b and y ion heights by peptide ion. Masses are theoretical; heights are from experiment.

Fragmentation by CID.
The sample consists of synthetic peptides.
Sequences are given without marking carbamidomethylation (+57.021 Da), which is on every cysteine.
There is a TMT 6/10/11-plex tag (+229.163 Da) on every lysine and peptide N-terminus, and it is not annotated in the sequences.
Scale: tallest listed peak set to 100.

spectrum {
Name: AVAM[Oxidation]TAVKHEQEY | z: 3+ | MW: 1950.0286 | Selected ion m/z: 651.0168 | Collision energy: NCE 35
|mass|Intensity|ion|
|:---|:---|:---|
|301.21|6|b1|
|311.12|2|y2|
|400.28|10|b2|
|439.18|6|y3|
|471.31|15|b3|
|531.77|4|y6²⁺|
|568.22|2|y4|
|581.31|13|y7²⁺|
|616.83|10|y8²⁺|
|618.35|13|b4|
|623.88|100|b8²⁺|
|667.35|4|y9²⁺|
|692.41|35|b9²⁺|
|705.28|58|y5|
|719.40|6|b5|
|756.93|69|b10²⁺|
|776.39|4|y11²⁺|
|790.43|15|b6|
|820.96|8|b11²⁺|
|825.92|8|y12²⁺|
|889.50|12|b7|
|1062.54|21|y6|
|1161.61|10|y7|
}

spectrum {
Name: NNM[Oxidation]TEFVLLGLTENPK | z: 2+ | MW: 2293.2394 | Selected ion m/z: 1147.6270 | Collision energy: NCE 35
|mass|Intensity|ion|
|:---|:---|:---|
|376.28|27|y1|
|458.26|7|b2|
|473.33|100|y2|
|587.37|27|y3|
|716.41|13|y4|
|817.46|40|y5|
|835.38|27|b5|
|930.55|7|y6|
|976.02|7|y15²⁺|
|982.45|27|b6|
|987.57|100|y7|
|1081.52|47|b7|
|1100.65|47|y8|
|1194.60|27|b8|
|1213.74|47|y9|
|1307.69|40|b9|
|1312.80|7|y10|
|1364.71|13|b10|
|1459.87|20|y11|
|1477.79|13|b11|
|1707.88|13|b13|
|1821.93|20|b14|
}

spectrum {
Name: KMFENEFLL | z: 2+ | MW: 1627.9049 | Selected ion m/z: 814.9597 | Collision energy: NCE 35
|mass|Intensity|ion|
|:---|:---|:---|
|497.79|7|b4²⁺|
|554.81|6|b5²⁺|
|587.43|3|b1|
|619.34|53|b6²⁺|
|692.87|100|b7²⁺|
|718.47|2|b2|
|749.41|77|b8²⁺|
|865.54|2|b3|
|994.58|3|b4|
|1108.62|2|b5|
|1237.67|4|b6|
|1384.73|3|b7|
}

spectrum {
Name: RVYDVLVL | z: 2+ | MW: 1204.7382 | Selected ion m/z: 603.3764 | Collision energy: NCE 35
|mass|Intensity|ion|
|:---|:---|:---|
|231.17|3|y2|
|382.22|33|b4²⁺|
|431.75|14|b5²⁺|
|488.29|66|b6²⁺|
|537.83|100|b7²⁺|
|763.43|4|b4|
|862.50|7|b5|
|975.58|20|b6|
|1074.65|3|b7|
}

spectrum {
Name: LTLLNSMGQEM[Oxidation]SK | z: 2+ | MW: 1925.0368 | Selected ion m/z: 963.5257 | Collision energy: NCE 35
|mass|Intensity|ion|
|:---|:---|:---|
|376.28|67|y1|
|444.30|33|b2|
|557.39|67|b3|
|670.47|100|b4|
|784.51|67|b5|
|871.55|33|b6|
|924.47|67|y6|
|1256.58|33|y9|
|1316.71|33|b10|
|1550.78|33|b12|
}

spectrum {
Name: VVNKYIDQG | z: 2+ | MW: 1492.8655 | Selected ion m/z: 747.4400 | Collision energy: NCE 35
|mass|Intensity|ion|
|:---|:---|:---|
|329.24|3|b1|
|428.31|2|b2|
|450.31|4|b4²⁺|
|531.84|8|b5²⁺|
|542.35|1|b3|
|588.38|10|b6²⁺|
|645.89|100|b7²⁺|
|709.92|13|b8²⁺|
|899.61|1|b4|
|952.53|1|y6|
|1062.67|1|b5|
|1066.57|3|y7|
|1165.64|7|y8|
}

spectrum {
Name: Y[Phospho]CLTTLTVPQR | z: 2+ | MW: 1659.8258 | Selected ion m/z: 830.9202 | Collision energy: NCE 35
|mass|Intensity|ion|
|:---|:---|:---|
|400.23|100|y3|
|473.20|20|b1|
|499.30|44|y4|
|600.35|50|y5|
|633.23|4|b2|
|713.43|38|y6|
|746.31|21|b3|
|814.48|37|y7|
|847.36|4|b4|
|915.53|20|y8|
|948.41|7|b5|
|1028.61|14|y9|
|1061.49|22|b6|
|1162.54|10|b7|
|1188.64|20|y10|
|1261.61|18|b8|
|1486.72|20|b10|
}

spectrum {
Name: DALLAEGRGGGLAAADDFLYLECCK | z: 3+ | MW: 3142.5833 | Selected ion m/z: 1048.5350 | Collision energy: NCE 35
|mass|Intensity|ion|
|:---|:---|:---|
|376.28|5|y1|
|529.32|5|b3|
|642.40|2|b4|
|696.34|7|y3|
|713.44|2|b5|
|776.94|2|b15²⁺|
|796.37|2|y10²⁺|
|825.38|10|y4|
|834.45|19|b16²⁺|
|842.48|7|b6|
|867.41|2|y12²⁺|
|891.96|24|b17²⁺|
|899.50|2|b7|
|902.93|10|y13²⁺|
|938.46|10|y5|
|959.47|2|y14²⁺|
|965.50|10|b18²⁺|
|1016.49|100|y16²⁺|
|1022.04|21|b19²⁺|
|1101.53|7|y6|
|1103.57|12|b20²⁺|
|1151.56|5|y19²⁺|
|1160.11|5|b21²⁺|
|1214.61|5|y7|
|1216.08|2|y20²⁺|
|1224.63|7|b22²⁺|
|1226.67|5|b11|
|1251.60|2|y21²⁺|
|1304.65|5|b23²⁺|
|1339.75|5|b12|
|1361.68|10|y8|
|1384.66|2|b24²⁺|
|1400.20|2|y24²⁺|
|1476.71|10|y9|
|1591.73|2|y10|
}

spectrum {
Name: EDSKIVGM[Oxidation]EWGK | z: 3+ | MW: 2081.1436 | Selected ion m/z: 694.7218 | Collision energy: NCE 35
|mass|Intensity|ion|
|:---|:---|:---|
|433.30|33|y2|
|459.77|33|b4²⁺|
|474.24|100|b2|
|516.31|67|b5²⁺|
|565.84|100|b6²⁺|
|594.36|67|b7²⁺|
|619.38|67|y3|
|667.87|67|b8²⁺|
|732.39|67|b9²⁺|
|804.96|100|y10²⁺|
|952.48|33|y6|
}

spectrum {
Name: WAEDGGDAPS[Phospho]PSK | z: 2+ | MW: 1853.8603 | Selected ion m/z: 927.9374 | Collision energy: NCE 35
|mass|Intensity|ion|
|:---|:---|:---|
|376.28|8|y1|
|416.25|7|b1|
|463.31|4|y2|
|487.29|3|b2|
|560.36|100|y3|
|562.76|3|y9²⁺|
|616.33|4|b3|
|727.36|10|y4|
|731.36|30|b4|
|788.38|4|b5|
|824.41|32|y5|
|845.40|3|b6|
|895.45|82|y6|
|960.43|41|b7|
|1031.46|23|b8|
|1067.50|1|y8|
|1124.52|10|y9|
|1239.55|1|y10|
|1295.51|2|b10|
|1479.60|1|b12|
}

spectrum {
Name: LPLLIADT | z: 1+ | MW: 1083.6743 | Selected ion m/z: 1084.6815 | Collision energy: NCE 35
|mass|Intensity|ion|
|:---|:---|:---|
|343.25|14|b1|
|440.31|12|b2|
|553.39|37|b3|
|666.48|73|b4|
|742.43|24|y7|
|779.56|62|b5|
|850.60|36|b6|
|965.62|100|b7|
}

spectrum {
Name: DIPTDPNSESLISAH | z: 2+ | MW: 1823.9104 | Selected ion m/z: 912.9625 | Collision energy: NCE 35
|mass|Intensity|ion|
|:---|:---|:---|
|314.15|5|y3|
|345.20|16|b1|
|427.23|4|y4|
|458.28|23|b2|
|479.24|1|y9²⁺|
|527.76|1|y10²⁺|
|540.31|2|y5|
|555.33|2|b3|
|585.28|1|y11²⁺|
|627.35|5|y6|
|635.80|2|y12²⁺|
|656.38|6|b4|
|684.33|2|y13²⁺|
|740.87|4|y14²⁺|
|756.39|5|y7|
|771.41|100|b5|
|843.42|12|y8|
|868.46|11|b6|
|957.46|1|y9|
|982.50|6|b7|
|1054.52|63|y10|
|1069.54|3|b8|
|1169.54|2|y11|
|1198.58|7|b9|
|1270.59|1|y12|
|1285.61|5|b10|
|1367.64|17|y13|
|1398.69|8|b11|
|1480.73|5|y14|
|1511.78|17|b12|
|1598.81|4|b13|
|1669.85|16|b14|
}